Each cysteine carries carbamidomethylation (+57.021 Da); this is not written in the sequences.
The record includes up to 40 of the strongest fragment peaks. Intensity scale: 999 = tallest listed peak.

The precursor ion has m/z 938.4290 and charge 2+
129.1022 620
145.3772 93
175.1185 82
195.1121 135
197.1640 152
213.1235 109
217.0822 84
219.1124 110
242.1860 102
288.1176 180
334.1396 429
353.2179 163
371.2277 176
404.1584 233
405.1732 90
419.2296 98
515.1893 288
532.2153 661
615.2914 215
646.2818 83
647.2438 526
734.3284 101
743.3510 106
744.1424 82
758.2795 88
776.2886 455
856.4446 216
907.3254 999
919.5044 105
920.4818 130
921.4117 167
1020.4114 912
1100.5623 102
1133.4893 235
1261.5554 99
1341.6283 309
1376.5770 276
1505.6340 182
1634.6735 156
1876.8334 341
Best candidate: KLEEDQIIMEDQN[-17.0265]CK, fair, 70%; or KLEEDQIIMEDQ[-17.0265]NCK, speculative, 5%
Too few site-determining ions to place the modification firmly.
Measured neutral mass: 1874.843 Da
Peak assignments (first sequence):
- 129.1022: y1-H2O
- 242.1860: b2
- 353.2179: b3-H2O
- 371.2277: b3
- 404.1584: y3
- 515.1893: y4-NH3
- 532.2153: y4
- 615.2914: b5
- 647.2438: y5
- 743.3510: b6
- 758.2795: y6-H2O
- 776.2886: y6
- 856.4446: b7
- 907.3254: y7
- 1020.4114: y8
- 1100.5623: b9
- 1133.4893: y9
- 1261.5554: y10
- 1376.5770: y11
- 1505.6340: y12
- 1634.6735: y13

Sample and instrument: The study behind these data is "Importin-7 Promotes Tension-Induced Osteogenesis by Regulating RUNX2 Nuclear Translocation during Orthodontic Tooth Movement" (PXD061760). The sample material stems from Rattus norvegicus. Recorded for this sample: material: bone marrow mesenchymal stem cells (lysate); pull-down: IgG control; extract: immunoprecipitate. Proteolytic enzyme: trypsin. Instrument | Q Exactive. Fragment peaks have been charge-reduced to 1+ wherever their charge could be determined.